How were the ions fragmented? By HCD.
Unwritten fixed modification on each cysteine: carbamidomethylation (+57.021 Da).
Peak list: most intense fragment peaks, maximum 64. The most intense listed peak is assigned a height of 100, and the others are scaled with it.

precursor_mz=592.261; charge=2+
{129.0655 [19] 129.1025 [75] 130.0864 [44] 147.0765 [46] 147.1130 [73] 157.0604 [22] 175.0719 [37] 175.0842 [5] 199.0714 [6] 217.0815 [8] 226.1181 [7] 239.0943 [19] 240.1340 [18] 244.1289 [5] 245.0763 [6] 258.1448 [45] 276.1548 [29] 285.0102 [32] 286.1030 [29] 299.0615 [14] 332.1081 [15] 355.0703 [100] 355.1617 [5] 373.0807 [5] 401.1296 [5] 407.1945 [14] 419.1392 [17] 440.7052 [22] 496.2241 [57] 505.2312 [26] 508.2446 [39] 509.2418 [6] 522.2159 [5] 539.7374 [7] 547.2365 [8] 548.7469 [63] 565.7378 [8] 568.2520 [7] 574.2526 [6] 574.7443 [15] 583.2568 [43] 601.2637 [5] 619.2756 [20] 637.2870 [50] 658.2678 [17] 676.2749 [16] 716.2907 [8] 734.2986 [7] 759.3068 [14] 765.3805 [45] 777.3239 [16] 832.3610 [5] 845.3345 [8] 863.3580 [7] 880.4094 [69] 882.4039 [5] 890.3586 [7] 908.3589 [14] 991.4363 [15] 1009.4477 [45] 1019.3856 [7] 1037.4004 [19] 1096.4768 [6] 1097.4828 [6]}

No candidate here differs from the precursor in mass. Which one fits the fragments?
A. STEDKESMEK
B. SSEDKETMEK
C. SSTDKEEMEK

Answer: B

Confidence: 0.99
What each peak is: 129.1025 [y1-H2O]; 147.1130 [y1]; 880.4094 [y7]; 548.7469 [y9 2+]; 496.2241 [y8-H2O 2+]; 637.2870 [y5]; 147.0765 [a2]; 258.1448 [y2-H2O]; 765.3805 [y6]; 1009.4477 [y8]; 130.0864 [y1-NH3]; 583.2568 [prec-H2O 2+]; 508.2446 [y4]; 175.0719 [b2]; 286.1030 [b3-H2O]; 276.1548 [y2]; 505.2312 [y8 2+]; 157.0604 [b2-H2O]; 440.7052 [y7 2+]; 619.2756 [y5-H2O]; 1037.4004 [b9]; 658.2678 [b6-H2O]; 419.1392 [b4]; 676.2749 [b6]; 777.3239 [b7]; 332.1081 [int. SED]; 991.4363 [y8-H2O]; 908.3589 [b8]; 407.1945 [y3]; 759.3068 [b7-H2O]; 217.0815 [int. SE]; 547.2365 [b5]; 539.7374 [y9-H2O 2+]; 1019.3856 [b9-H2O]; 890.3586 [b8-H2O]; 199.0714 [int. SE-H2O]; 245.0763 [int. ED]; 1097.4828 [y9 isotope]; 1096.4768 [y9]; 401.1296 [b4-H2O]; 244.1289 [int. DK]